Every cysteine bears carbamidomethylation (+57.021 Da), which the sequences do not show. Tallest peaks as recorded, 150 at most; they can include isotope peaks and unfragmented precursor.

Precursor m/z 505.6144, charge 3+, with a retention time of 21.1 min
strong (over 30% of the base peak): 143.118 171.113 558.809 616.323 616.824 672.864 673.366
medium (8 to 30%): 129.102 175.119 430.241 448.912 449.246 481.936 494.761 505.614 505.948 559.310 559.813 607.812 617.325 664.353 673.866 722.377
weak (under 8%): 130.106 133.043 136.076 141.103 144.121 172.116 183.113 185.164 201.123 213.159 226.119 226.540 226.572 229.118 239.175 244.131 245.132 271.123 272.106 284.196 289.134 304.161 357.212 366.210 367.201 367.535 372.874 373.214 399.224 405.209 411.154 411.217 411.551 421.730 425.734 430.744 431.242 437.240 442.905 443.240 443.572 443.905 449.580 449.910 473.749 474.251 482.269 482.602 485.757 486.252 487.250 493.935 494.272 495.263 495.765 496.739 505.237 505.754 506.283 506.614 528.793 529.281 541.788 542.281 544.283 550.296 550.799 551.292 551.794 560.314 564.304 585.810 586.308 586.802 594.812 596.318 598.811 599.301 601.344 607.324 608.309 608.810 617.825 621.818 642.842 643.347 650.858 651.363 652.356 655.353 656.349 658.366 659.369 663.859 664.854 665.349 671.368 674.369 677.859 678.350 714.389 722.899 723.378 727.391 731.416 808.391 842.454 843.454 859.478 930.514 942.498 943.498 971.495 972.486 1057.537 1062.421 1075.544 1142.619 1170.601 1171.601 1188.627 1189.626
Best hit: AVLDKEQGLRTER, probability 0.99
Elemental formula: C63H111N21O22
Share of listed intensity explained: 85%
Protein match: Phosphotransacetylase (Ferpe_2063, H9UF16)
Position in protein: 103-115
Order not fixed by the main ion series: G8-R10
Annotation:
175.119: y(1)
304.161: y(2)
405.209: y(3)
731.416: y(6)
366.210: y(6)²⁺
859.478: y(7)
430.241: y(7)²⁺
494.761: y(8)²⁺
558.809: y(9)²⁺
616.323: y(10)²⁺
411.217: y(10)³⁺
672.864: y(11)²⁺
448.912: y(11)³⁺
481.936: y(12)³⁺
171.113: b(2)
284.196: b(3)
399.224: b(4)
544.283: y(4)-NH3
714.389: y(6)-NH3
842.454: y(7)-NH3
421.730: y(7)-NH3²⁺
971.495: y(8)-NH3
485.757: y(8)-H2O²⁺
486.252: y(8)-NH3²⁺
550.296: y(9)-NH3²⁺
607.324: y(10)-H2O²⁺
607.812: y(10)-NH3²⁺
663.859: y(11)-H2O²⁺
664.353: y(11)-NH3²⁺
143.118: a(2)
505.614: prec³⁺
185.164: int. VL-CO
201.123: int. LD-CO
213.159: int. VL
229.118: int. LD
244.131: int. DK
357.212: int. LDK
144.121: a(2) M+1
172.116: b(2) M+1
245.132: int. DK M+1
411.551: y(10)³⁺ M+1
430.744: y(7)²⁺ M+1
431.242: y(7)²⁺ M+2
449.246: y(11)³⁺ M+1
449.580: y(11)³⁺ M+2
482.269: y(12)³⁺ M+1
482.602: y(12)³⁺ M+2
495.263: y(8)²⁺ M+1
495.765: y(8)²⁺ M+2
505.948: prec³⁺ M+1
506.283: prec³⁺ M+2
506.614: prec³⁺ M+3
550.799: y(9)-NH3²⁺ M+1
559.310: y(9)²⁺ M+1
559.813: y(9)²⁺ M+2
560.314: y(9)²⁺ M+3
608.309: y(10)-NH3²⁺ M+1
608.810: y(10)-NH3²⁺ M+2
616.824: y(10)²⁺ M+1
617.325: y(10)²⁺ M+2
617.825: y(10)²⁺ M+3
664.854: y(11)-NH3²⁺ M+1
665.349: y(11)-NH3²⁺ M+2
673.366: y(11)²⁺ M+1
673.866: y(11)²⁺ M+2
674.369: y(11)²⁺ M+3
843.454: y(7)-NH3 M+1

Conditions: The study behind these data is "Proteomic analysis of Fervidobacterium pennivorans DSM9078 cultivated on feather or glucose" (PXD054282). The sample under study is from Fervidobacterium pennivorans DSM 9078. Recorded for this sample: strain: DSM 9078; genome: CP003260. Proteins were subjected to digestion with trypsin. The instrument was Orbitrap Exploris 480.